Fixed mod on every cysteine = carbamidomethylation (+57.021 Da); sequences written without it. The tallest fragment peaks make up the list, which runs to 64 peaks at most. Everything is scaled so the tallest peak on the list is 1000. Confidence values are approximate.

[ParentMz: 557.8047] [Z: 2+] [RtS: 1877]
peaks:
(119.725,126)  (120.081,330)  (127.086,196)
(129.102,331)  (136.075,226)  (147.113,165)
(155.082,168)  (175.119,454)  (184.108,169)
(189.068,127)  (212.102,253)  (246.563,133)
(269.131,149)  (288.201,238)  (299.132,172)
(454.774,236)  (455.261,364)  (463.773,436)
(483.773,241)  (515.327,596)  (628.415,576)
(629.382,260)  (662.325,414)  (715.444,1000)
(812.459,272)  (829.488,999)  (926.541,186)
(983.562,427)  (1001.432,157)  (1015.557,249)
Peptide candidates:
1. MGPNSINLIR: confident, 99%
Molecular formula: C47H83N15O14S | Explained intensity: 74% | Backbone bonds with an ion: 8 of 9 | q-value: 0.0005 | Residues whose order the peaks leave open: N7-L8
Assigned peaks: 127.086 internal-GP-28 | 155.082 internal-GP | 175.119 y1 | 184.108 internal-PN-28 | 189.068 b2 | 212.102 internal-PN | 288.201 y2 | 299.132 internal-PNS | 454.774 y8-18^2 | 455.261 y8-17^2 | 463.773 y8^2 | 483.773 y9-17^2 | 515.327 y4 | 628.415 y5 | 715.444 y6 | 812.459 y7-17 | 829.488 y7 | 926.541 y8 | 983.562 y9

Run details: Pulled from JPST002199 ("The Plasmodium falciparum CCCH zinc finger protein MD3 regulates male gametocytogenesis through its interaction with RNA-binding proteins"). The enzyme used for digestion was trypsin. Ions fragmented via HCD.